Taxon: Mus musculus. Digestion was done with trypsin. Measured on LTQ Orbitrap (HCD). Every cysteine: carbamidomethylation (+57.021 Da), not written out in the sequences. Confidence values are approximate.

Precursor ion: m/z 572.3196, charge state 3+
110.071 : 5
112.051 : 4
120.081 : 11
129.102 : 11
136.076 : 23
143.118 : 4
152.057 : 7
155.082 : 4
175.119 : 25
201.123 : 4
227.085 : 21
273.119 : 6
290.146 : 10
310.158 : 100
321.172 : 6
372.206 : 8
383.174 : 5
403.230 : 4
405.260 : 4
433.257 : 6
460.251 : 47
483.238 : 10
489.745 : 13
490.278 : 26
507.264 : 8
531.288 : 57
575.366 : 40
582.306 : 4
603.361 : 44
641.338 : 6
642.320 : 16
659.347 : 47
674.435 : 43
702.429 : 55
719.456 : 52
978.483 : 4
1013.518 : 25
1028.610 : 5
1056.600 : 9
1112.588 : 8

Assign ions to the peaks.
136.076 is imm Y, 175.119 is y1+, 273.119 is y2-NH3+, 290.146 is y2+, 321.172 is y6-H2O++, 403.230 is y3+, 405.260 is a3+, 433.257 is b3+, 460.251 is y4+, 483.238 is int K(bio)Q, 490.278 is b4+, 507.264 is y7++, 531.288 is y5+, 575.366 is a5+, 582.306 is int VK(bio)Q, 603.361 is b5+, 641.338 is y6-H2O+, 642.320 is y6-NH3+, 659.347 is y6+, 674.435 is a6+, 702.429 is b6+, 1013.518 is y7+, 1028.610 is a7+, 1056.600 is b7+, 1112.588 is y8+

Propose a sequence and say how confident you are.
1. RYIGIVK(bio)QAGLDR: 90%

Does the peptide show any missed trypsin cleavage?
Yes; the enzyme missed 1, after R1.

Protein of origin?
Heterogeneous nuclear ribonucleoprotein F (Hnrnpf, Q9Z2X1), residues 218 to 230.

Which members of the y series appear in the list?
y1, y2, y3, y4, y5, y6, y7 and y8.